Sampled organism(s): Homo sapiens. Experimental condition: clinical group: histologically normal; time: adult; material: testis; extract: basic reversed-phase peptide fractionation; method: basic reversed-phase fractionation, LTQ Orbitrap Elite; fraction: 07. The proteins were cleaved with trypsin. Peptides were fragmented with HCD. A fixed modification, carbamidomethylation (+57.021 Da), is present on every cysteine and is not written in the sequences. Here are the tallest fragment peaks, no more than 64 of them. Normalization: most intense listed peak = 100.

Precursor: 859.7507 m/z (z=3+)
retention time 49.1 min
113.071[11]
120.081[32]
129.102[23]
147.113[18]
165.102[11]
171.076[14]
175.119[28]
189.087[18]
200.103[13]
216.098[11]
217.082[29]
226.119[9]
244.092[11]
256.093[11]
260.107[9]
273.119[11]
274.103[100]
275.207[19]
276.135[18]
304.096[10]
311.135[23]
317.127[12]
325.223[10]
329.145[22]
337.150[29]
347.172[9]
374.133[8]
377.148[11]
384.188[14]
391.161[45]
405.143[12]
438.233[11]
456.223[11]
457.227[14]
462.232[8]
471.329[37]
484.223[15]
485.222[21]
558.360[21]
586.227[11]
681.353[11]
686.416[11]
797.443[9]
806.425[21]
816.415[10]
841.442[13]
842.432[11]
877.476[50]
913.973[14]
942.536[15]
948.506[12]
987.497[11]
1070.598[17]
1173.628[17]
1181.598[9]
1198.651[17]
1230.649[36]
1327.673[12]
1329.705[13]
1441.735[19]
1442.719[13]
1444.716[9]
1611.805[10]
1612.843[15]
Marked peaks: y1 +K at 147.113; y2 +K at 275.207; y4 +PV at 471.329; y5 +S at 558.360; y6 +Q at 686.416; y8 +QQ at 942.536; y9 +Q at 1070.598; y10 +Q at 1198.651; y12 +NE at 1441.735; y14++ +GL at 806.425; y16++ +SQ at 913.973; y17++ +F at 987.497; b2 +TN(+0.98) at 217.082; b3 +G at 274.103; b4 +M at 405.143; y1-H2O at 129.102; y7-NH3 at 797.443; b3-H2O at 256.093; b6-H2O at 586.227; a2 at 189.087; a4 at 377.148; int QA at 200.103; int SQ at 216.098; int NE at 244.092; int MQ at 260.107; int SQG at 273.119; int N(+0.98)GM at 304.096; int GMQ at 317.127; int PVK at 325.223; int QAF at 347.172; immonium F at 120.081
Peptide call: TN(+0.98)GMQAFSQGLNEQQQQQSPVKK (99%)
Modifications: deamidation on N2
Molecular formula: C107H173N33O39S
Calculated monoisotopic mass: 2576.2289 Da
Error: +0.5 ppm
Explained intensity: 51%
Bond coverage: 15 of 22
Source protein: Uncharacterized protein C8orf88 (C8orf88, P0DMB2)
Organism: Homo sapiens
Order not fixed by the main ion series: T1-N2, Q5-A6, S8-Q9, G10-L11, N12-E13, P20-V21